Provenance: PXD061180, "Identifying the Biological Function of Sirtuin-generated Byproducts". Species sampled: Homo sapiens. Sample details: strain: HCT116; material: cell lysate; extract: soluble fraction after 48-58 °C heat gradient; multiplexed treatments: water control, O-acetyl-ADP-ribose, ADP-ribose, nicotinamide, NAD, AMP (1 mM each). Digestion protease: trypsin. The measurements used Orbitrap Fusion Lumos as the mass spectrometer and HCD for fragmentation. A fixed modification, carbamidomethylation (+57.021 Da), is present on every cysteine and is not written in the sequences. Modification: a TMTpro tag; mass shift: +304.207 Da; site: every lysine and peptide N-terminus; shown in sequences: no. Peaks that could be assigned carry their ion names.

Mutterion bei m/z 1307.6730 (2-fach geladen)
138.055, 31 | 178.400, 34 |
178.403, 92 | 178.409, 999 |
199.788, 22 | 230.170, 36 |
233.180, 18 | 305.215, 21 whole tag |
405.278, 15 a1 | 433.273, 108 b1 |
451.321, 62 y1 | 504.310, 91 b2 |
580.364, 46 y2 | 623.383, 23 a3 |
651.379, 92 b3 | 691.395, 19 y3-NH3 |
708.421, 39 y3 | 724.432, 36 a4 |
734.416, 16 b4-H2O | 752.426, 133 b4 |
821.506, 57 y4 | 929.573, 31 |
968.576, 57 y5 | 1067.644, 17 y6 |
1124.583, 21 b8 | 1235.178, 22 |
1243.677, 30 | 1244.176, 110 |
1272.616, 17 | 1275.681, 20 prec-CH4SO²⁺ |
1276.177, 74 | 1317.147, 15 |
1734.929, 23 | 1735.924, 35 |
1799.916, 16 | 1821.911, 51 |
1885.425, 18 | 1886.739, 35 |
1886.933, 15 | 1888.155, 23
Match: QAFTPSSTM[Oxidation]M[Oxidation]EVFLQEK, probability 99%
Formula: C103[13C]14H186N22[15N]4O36S2; Monoisotopic mass: 2613.3316 Da; Mass error: -0.0 ppm; Explained intensity: 33%; Bond coverage: 11 of 16; Protein's organism: Homo sapiens; Observed mass: 2613.331 Da; Residues the ladder does not order: P5-T8, M9-E11